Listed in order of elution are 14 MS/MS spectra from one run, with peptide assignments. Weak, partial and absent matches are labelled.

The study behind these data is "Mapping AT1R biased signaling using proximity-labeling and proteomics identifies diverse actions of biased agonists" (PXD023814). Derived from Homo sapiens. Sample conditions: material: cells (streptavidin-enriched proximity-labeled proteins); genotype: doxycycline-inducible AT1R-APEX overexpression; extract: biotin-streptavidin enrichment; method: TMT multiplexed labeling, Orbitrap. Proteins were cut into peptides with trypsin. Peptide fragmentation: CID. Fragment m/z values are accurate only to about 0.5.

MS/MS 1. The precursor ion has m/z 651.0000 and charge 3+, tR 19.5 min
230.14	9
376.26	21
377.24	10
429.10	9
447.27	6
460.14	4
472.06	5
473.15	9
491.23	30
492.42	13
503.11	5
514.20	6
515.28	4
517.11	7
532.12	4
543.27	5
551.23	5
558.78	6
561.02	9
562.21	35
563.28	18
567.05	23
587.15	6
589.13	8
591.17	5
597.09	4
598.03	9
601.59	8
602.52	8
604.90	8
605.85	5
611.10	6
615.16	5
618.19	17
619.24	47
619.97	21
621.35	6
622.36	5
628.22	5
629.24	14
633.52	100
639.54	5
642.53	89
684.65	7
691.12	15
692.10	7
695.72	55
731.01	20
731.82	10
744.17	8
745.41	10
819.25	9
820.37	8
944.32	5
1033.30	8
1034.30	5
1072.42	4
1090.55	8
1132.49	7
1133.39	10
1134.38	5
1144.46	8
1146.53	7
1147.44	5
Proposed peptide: (tmt)-TGEQVC(cam)EVQEADK(tmt)
Estimated confidence: 90%
Lower-ranked matches: -
Molecular formula: C75[13C]8H137N19[15N]2O30S; Intensity explained: 32%; Termini: one end was not made by the enzyme
Interpreted peaks:
695.72,b10^2
562.21,y3
491.23,y2
567.05,b8^2
376.26,y1
731.01,b11^2
691.12,y4
492.42,y2 iso1
819.25,y5
473.15,y2-H2O
1033.30,b7
744.17,b5
1132.49,b8
692.10,y4 iso1
1034.30,b7 iso1
628.22,b4-NH3

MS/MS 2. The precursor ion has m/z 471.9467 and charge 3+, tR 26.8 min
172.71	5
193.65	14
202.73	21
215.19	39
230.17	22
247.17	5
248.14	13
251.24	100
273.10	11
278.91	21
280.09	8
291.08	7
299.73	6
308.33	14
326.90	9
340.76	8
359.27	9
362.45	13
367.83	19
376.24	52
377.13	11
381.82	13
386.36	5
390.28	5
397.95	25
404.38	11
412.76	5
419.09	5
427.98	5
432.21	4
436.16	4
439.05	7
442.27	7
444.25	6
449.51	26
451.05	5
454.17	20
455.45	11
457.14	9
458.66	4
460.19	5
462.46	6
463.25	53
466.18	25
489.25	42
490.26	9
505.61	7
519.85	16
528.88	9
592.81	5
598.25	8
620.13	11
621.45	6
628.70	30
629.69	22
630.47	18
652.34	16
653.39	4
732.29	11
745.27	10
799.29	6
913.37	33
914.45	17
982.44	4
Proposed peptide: (tmt)-RN(deam)NFYIK(tmt)
Estimated confidence: 90%
Lower-ranked matches: (tmt)-RNN(deam)FYIK(tmt) [10%]
The fragments leave the site open.
Molecular formula: C60[13C]8H106N14[15N]2O16; Intensity explained: 51%
Interpreted peaks (best match):
251.24,b2^2
463.25,b5^2
376.24,y1
489.25,y2
913.37,y5
466.18,parent-H2O^3
454.17,b5-H2O^2
914.45,y5 iso1
519.85,b6^2
652.34,y3
308.33,b3^2
193.65,b1^2
381.82,b4^2
377.13,y1 iso1
490.26,y2 iso1
359.27,y1-NH3
326.90,y3^2
457.14,y5^2
598.25,b3-NH3
799.29,y4
386.36,b1
653.39,y3 iso1

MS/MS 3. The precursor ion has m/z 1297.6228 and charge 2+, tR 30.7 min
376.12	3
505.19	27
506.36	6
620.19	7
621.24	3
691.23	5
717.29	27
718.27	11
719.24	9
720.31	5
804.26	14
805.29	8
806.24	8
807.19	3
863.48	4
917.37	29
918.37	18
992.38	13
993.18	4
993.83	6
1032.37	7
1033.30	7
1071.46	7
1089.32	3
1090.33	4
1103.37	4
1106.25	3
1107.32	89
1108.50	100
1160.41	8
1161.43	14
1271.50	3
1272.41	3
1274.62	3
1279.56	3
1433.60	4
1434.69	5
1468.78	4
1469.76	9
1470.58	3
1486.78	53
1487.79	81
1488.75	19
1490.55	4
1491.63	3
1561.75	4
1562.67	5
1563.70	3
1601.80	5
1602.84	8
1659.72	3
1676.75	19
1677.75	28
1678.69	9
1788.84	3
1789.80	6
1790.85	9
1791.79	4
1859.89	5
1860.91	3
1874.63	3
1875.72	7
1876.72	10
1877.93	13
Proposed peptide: (tmt)-ETC(cam)VSGEDPTQGADLSPDEK(tmt) selected as M+1
Estimated confidence: 95%
Lower-ranked matches: -
Molecular formula: C101[13C]8H175N25[15N]2O43S; Intensity explained: 54%
Interpreted peaks:
1107.32,b8
1486.78,y12
917.37,y6
505.19,y2
717.29,y4
1676.75,b14
918.37,y6 iso1
804.26,y5
992.38,b7
718.27,y4 iso1
1876.72,b16
719.24,b4
805.29,y5 iso1
806.24,b5
1160.41,y9
1032.37,y7
1789.80,b15
506.36,y2 iso1
720.31,b4 iso1
691.23,a4
1601.80,y13
1562.67,b13 iso1
1561.75,b13
1468.78,y12-H2O
1090.33,b8-NH3
1490.55,b12
1103.37,y8
1433.60,b11
863.48,b6
807.19,b5 iso1
1874.63,y16
1271.50,y10-NH3
1272.41,y10-NH3 iso1
376.12,y1
1491.63,b12 iso1
1089.32,b8-H2O
1659.72,b14-NH3

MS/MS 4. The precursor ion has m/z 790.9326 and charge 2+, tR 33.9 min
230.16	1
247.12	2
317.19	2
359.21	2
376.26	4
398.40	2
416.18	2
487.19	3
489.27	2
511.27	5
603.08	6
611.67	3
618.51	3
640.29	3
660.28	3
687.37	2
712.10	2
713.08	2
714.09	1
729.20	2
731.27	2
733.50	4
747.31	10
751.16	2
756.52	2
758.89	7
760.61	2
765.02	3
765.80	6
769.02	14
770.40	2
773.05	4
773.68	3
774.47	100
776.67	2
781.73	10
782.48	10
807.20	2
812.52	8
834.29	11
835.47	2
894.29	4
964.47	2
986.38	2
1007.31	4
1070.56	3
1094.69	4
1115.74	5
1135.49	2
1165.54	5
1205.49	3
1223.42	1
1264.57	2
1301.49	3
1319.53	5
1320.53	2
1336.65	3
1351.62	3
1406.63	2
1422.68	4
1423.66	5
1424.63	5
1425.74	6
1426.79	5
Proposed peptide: (tmt)-SVSNNYIQTLGR
Estimated confidence: 85%
Lower-ranked matches: something unlisted [15%]
Molecular formula: C65[13C]4H114N19[15N]O22; Intensity explained: 9%; Termini: one end was not made by the enzyme
Interpreted peaks:
781.73,parent-H2O^2
1165.54,y10
894.29,b6
1007.31,b7
731.27,b5
1406.63,b11
1135.49,b8

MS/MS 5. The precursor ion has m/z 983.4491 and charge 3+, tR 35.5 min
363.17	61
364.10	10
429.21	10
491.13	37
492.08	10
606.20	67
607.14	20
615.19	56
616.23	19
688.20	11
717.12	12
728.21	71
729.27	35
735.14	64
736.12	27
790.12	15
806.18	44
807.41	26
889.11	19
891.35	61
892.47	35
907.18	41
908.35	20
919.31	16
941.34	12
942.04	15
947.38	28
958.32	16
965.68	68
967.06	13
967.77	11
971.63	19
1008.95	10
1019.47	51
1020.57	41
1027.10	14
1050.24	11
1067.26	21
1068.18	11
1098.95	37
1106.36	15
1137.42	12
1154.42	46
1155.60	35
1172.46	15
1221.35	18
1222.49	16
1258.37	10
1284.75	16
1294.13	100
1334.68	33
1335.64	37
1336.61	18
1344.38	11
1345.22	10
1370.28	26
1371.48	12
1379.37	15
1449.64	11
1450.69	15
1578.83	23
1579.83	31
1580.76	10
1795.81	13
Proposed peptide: (tmt)-AQSVLYQSDLDESESC(cam)TAEDGATSR
Estimated confidence: 99%
Lower-ranked matches: -
Molecular formula: C116[13C]4H191N32[15N]O51S; Intensity explained: 71%
Interpreted peaks:
728.21,b5
965.68,y18^2
606.20,y6
735.14,y7
363.17,y3
891.35,b6
615.19,b4
1019.47,b7
1154.42,y11
806.18,y8
907.18,y9
1020.57,b7 iso1
491.13,y5
892.47,b6 iso1
1155.60,y11 iso1
729.27,b5 iso1
1334.68,b10
736.12,y7 iso1
1370.28,y13
1578.83,b12
1067.26,y10
607.14,y6 iso1
908.35,y9 iso1
889.11,b14-H2O^2 or y9-H2O
616.23,b4 iso1
1221.35,b9
1222.49,b9 iso1
1106.36,b8
1172.46,b19^2
790.12,b12^2
1371.48,y13 iso1
941.34,b15^2
717.12,y7-H2O
1344.38,b23^2
1050.24,y10-NH3
1449.64,b11
1068.18,y10 iso1
1258.37,b21^2
429.21,b2
492.08,y5 iso1
364.10,y3 iso1

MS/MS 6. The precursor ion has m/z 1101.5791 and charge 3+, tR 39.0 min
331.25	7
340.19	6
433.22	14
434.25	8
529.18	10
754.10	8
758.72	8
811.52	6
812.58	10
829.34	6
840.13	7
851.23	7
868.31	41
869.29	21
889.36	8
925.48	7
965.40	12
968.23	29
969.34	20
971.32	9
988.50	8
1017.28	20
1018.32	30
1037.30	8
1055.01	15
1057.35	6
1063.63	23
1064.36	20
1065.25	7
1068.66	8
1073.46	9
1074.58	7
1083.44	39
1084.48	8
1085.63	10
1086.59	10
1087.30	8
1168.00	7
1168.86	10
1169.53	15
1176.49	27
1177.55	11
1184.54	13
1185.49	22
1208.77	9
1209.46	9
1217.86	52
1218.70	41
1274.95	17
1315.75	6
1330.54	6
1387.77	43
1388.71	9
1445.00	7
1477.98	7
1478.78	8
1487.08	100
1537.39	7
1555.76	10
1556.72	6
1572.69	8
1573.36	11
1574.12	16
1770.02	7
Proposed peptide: (tmt)-TPTPQNPPNPPSQQSTLYRPPSSLAPGSR selected as M+1
Estimated confidence: 80%
Lower-ranked matches: (tmt)-TPTPQNPPN(deam)PPSQQSTLYRPPSSLAPGSR [5%]; something unlisted [15%]
Either deamidation, or the instrument picked a heavier isotope.
Interpreted peaks (best match):
1217.86,y23^2
868.31,b6
968.23,y10
1176.49,b9
1063.63,y20^2
869.29,b6 iso1
969.34,y10 iso1
1274.95,y24^2
1055.01,y20-NH3^2 or y20-H2O^2
1169.53,y22^2
965.40,b7
1177.55,b9 iso1
1555.76,b28-NH3^2 or b28-H2O^2
529.18,b3
1208.77,y23-H2O^2
754.10,b5
1168.00,b19^2
331.25,b1
851.23,b6-NH3

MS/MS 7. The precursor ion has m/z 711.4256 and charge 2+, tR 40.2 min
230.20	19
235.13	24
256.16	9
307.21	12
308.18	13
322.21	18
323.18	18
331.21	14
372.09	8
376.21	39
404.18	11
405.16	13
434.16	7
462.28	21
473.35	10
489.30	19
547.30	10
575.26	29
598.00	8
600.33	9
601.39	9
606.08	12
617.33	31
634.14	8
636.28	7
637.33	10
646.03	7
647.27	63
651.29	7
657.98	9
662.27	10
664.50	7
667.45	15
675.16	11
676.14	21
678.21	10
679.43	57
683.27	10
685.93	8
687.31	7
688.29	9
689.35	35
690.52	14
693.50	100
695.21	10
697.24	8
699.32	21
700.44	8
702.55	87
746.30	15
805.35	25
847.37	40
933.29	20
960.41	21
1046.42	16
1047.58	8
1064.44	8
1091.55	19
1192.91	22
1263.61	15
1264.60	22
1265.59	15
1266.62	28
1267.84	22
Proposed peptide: (tmt)-TMITEQLK(tmt)
Estimated confidence: 99%
Lower-ranked matches: -
Molecular formula: C57[13C]8H114N12[15N]2O18S; Intensity explained: 35%; Termini: one end was not made by the enzyme
Interpreted peaks:
702.55,parent-H2O^2
847.37,y5
376.21,y1
617.33,y3
575.26,b3
805.35,b5
960.41,y6
462.28,b2
933.29,b6
489.30,y2
1091.55,y7
1046.42,b7
746.30,y4
331.21,b1
547.30,a3
600.33,y3-NH3
1047.58,b7 iso1
434.16,a2

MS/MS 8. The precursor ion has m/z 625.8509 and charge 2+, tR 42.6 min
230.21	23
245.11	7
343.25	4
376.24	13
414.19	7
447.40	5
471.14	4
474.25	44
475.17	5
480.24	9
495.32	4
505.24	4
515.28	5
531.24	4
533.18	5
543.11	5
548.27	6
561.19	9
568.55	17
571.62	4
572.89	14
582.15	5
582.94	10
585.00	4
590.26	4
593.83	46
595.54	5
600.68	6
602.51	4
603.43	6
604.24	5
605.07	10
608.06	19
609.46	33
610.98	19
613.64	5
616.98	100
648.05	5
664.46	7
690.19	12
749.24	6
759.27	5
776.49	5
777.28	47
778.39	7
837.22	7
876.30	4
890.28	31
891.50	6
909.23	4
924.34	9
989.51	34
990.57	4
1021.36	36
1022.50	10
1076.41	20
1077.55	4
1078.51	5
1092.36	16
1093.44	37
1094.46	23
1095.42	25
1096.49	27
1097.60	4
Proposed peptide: (tmt)-PSFSELVSR
Estimated confidence: 99%
Lower-ranked matches: -
Molecular formula: C53[13C]4H92N13[15N]O17; Intensity explained: 43%
Interpreted peaks:
616.98,parent-H2O^2
777.28,b5
474.25,y4
989.51,b7
890.28,b6
1076.41,b8
690.19,y6
561.19,b3
924.34,y8
245.11,y2-NH3
837.22,y7
778.39,b5 iso1
414.19,b2
749.24,a5
648.05,b4
475.17,y4 iso1
533.18,a3
543.11,b3-H2O
759.27,b5-H2O
990.57,b7 iso1
1077.55,b8 iso1

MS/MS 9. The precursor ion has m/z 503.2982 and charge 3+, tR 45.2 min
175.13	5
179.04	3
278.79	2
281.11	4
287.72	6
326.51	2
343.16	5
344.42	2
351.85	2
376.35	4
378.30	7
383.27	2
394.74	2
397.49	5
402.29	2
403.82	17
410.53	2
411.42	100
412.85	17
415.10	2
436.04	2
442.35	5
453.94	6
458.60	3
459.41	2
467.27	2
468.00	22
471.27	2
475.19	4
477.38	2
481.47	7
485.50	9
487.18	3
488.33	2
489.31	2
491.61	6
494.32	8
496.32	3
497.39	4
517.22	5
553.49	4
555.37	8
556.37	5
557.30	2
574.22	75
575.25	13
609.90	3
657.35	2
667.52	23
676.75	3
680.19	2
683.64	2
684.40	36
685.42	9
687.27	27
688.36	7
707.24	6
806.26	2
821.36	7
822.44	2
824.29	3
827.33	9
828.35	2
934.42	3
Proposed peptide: (tmt)-VLIEHIGNLDR
Estimated confidence: 99%
Lower-ranked matches: -
Molecular formula: C64[13C]4H115N18[15N]O19; Intensity explained: 73%; Termini: one end was not made by the enzyme
Interpreted peaks:
411.42,b5^2
574.22,y5
684.40,b4
687.27,y6
667.52,b10^2
468.00,b6^2
412.85,y7^2
403.82,y7-H2O^2
575.25,y5 iso1
685.42,b4 iso1
555.37,b3
688.36,y6 iso1
821.36,b5
287.72,y5^2
175.13,y1
442.35,b2
517.22,y4
496.32,b7^2
824.29,y7
609.90,b9^2
477.38,y8^2
822.44,b5 iso1

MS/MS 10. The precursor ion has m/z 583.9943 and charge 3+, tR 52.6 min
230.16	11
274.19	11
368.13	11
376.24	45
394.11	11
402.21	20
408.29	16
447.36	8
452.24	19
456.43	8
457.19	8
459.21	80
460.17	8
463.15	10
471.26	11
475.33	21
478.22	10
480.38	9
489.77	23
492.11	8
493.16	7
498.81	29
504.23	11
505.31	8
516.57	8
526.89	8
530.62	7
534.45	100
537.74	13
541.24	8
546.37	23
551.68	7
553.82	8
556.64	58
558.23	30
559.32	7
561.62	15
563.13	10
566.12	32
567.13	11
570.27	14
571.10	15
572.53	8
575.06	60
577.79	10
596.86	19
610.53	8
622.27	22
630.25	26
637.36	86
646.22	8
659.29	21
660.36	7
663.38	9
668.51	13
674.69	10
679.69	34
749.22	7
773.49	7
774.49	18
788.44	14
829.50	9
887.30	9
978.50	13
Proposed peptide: (tmt)-ENYLTAGLTVGQVR
Estimated confidence: 99%
Lower-ranked matches: -
Molecular formula: C74[13C]4H129N20[15N]O24; Intensity explained: 35%
Interpreted peaks:
637.36,b10-H2O^2
459.21,y4
558.23,y5
546.37,b8^2
489.77,b7^2
659.29,y6
402.21,y3
596.86,b9^2
788.44,b13^2
978.50,b7
230.16,y4^2
274.19,y2
674.69,b11^2
829.50,y8
460.17,y4 iso1
646.22,b10^2
541.24,y5-NH3
660.36,y6 iso1
559.32,y5 iso1
749.22,b4

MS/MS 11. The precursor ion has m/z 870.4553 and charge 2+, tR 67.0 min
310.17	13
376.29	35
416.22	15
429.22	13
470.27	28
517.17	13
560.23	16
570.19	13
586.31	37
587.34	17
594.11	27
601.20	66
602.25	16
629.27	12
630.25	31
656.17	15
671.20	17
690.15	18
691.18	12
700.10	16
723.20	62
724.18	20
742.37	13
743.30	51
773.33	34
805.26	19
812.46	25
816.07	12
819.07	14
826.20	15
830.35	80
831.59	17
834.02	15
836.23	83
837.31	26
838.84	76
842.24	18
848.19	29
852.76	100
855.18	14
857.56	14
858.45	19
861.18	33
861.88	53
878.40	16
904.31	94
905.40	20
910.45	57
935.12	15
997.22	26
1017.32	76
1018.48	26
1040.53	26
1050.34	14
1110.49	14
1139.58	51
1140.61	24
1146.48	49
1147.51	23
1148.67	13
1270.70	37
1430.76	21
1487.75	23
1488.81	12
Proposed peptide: (tmt)-GETLLSPLVMC(cam)GPH
Estimated confidence: 99%
Lower-ranked matches: -
Molecular formula: C73[13C]4H127N18[15N]O22S2; Intensity explained: 35%; Termini: one end was not made by the enzyme
Interpreted peaks:
830.35,b6
601.20,y5
910.45,y8
743.30,b5
1139.58,b9
1270.70,b10
861.18,parent-H2O^2
630.25,b4
470.27,y4
1040.53,b8
997.22,y9
812.46,b6-H2O
1140.61,b9 iso1
1487.75,b12
1430.76,b11
700.10,y6
416.22,b2
1110.49,y10
310.17,y3
517.17,b3
1488.81,b12 iso1

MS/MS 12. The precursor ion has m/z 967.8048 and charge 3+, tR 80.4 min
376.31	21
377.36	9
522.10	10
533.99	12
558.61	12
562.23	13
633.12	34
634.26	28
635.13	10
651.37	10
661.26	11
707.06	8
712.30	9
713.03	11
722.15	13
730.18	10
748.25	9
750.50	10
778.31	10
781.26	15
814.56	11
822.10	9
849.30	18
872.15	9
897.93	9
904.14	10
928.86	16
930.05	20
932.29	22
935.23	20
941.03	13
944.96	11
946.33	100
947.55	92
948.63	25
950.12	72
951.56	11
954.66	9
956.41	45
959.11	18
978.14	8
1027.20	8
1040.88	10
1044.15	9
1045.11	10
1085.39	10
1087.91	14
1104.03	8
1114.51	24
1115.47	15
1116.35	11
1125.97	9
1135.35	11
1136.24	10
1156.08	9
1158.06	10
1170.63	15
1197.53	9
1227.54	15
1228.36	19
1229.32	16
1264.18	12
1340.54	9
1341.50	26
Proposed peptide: (tmt)-YEEYDNAIITMMNHPTDAWK(tmt) selected as M+1
Estimated confidence: 50%
Lower-ranked matches: (tmt)-YEEYDN(deam)AIITMMNHPTDAWK(tmt) [15%]; (tmt)-YEEYDNAIITMMN(deam)HPTDAWK(tmt) [10%]; something unlisted [25%]
Interpreted peaks (best match):
946.33,y6
633.12,y3
1114.51,b7
376.31,y1
849.30,y5
781.26,y11^2
1115.47,b7 iso1
1227.54,b8
562.23,y2
651.37,b3
730.18,y10^2 or y4-H2O
522.10,b2
1044.15,y16^2
748.25,y4
1197.53,y8
1340.54,b9

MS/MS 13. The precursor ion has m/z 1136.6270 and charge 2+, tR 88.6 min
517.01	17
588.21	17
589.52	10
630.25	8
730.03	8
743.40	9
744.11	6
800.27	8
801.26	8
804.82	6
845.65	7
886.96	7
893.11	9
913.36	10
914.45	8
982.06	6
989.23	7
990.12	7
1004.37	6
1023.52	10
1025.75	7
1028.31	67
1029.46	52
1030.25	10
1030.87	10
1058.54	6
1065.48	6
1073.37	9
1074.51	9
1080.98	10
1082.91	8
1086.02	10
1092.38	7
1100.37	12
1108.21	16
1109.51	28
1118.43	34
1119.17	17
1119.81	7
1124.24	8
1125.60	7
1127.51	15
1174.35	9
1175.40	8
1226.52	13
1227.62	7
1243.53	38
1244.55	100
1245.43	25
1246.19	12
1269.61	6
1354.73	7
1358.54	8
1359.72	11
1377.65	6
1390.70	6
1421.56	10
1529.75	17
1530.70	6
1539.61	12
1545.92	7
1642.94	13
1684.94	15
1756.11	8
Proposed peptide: (tmt)-SAELLGLDPTQ(deam)LTDALTQR
Estimated confidence: 35%
Lower-ranked matches: (tmt)-SAELLGLDPTQLTDALTQR selected as M+1 [30%]; (tmt)-SAELLGLDPTQLTDALTQ(deam)R [25%]
Either deamidation, or the instrument picked a heavier isotope.
Interpreted peaks (best match):
1244.55,y11
1028.31,b8
1029.46,b8 iso1
1245.43,y11 iso1
517.01,y4 or b3
588.21,y5
1529.75,y14
1127.51,parent-H2O^2
1684.94,b14
1642.94,y15
1226.52,b10
1359.72,y12
913.36,b7
743.40,b5
800.27,b6
630.25,b4
1125.60,b9
1530.70,y14 iso1

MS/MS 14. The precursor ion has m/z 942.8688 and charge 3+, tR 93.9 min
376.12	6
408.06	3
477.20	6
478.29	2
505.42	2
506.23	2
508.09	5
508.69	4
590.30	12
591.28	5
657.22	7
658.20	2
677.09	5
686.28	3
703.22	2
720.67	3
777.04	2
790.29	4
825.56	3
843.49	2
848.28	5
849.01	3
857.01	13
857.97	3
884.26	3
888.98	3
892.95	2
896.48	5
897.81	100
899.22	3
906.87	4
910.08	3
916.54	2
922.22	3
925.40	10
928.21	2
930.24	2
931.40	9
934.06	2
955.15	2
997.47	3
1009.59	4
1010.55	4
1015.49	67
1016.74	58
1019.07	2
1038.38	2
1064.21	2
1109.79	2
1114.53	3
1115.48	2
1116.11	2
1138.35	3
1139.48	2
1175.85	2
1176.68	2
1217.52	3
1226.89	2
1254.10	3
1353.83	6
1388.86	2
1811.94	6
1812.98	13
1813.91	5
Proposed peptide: (tmt)-SLNLPAAIEDVSGDTVPQSILTK(tmt)
Estimated confidence: 99%
Lower-ranked matches: -
Molecular formula: C119[13C]8H214N28[15N]2O41; Intensity explained: 56%; Termini: one end was not made by the enzyme
Interpreted peaks:
897.81,b16-H2O^2
1015.49,y7
857.01,b15^2
590.30,y3
657.22,b4
1811.94,b16
477.20,y2
376.12,y1
896.48,b7
591.28,y3 iso1
1009.59,b8
790.29,y5
997.47,y7-H2O
1114.53,y8
825.56,b6
658.20,b4 iso1
703.22,y4
955.15,b17^2
478.29,y2 iso1
1019.07,b18^2
1115.48,y8 iso1